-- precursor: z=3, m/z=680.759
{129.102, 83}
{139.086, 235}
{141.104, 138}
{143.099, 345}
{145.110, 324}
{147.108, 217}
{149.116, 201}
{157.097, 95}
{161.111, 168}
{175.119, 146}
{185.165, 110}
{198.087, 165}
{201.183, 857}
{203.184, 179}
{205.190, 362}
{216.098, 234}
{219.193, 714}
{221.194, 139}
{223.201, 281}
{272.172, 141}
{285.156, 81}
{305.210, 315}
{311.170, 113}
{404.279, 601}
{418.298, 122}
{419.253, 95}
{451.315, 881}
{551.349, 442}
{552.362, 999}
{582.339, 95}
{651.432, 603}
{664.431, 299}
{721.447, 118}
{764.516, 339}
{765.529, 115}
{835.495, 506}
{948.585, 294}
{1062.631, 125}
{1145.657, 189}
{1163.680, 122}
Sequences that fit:
- [iTRAQ8plex]-VFIGNLNTLLVTK[iTRAQ8plex], probability 99%
PTMs: an iTRAQ 8-plex tag on the N-terminus and an iTRAQ 8-plex tag on K13; Calculated mass: 2039.2604 Da; Matched intensity: 54%; Cleavages seen: 12 of 12; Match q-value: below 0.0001; Residues whose order the peaks leave open: none
Peak annotations:
mz,ion
198.087,NT-H2O internal
216.098,NT internal
285.156,IGN internal
305.210,cleaved tag
404.279,b1
451.315,y1
551.349,b2
552.362,y2
651.432,y3
664.431,b3
721.447,b4
764.516,y4
835.495,b5
948.585,b6
1062.631,b7
1145.657,b8-H2O
1163.680,b8

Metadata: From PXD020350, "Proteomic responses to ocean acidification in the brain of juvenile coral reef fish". The sample derives from Acanthochromis polyacanthus. Sample details: material: whole brain; time: juvenile, 5 weeks old; extract: protein, tryptic peptides, SCX fractionated; mixed channels: control and elevated CO2 (short-term, long-term, inter-generational) for sensitive and tolerant parental phenotypes. The digesting enzyme was trypsin. The instrument used was Q Exactive HF.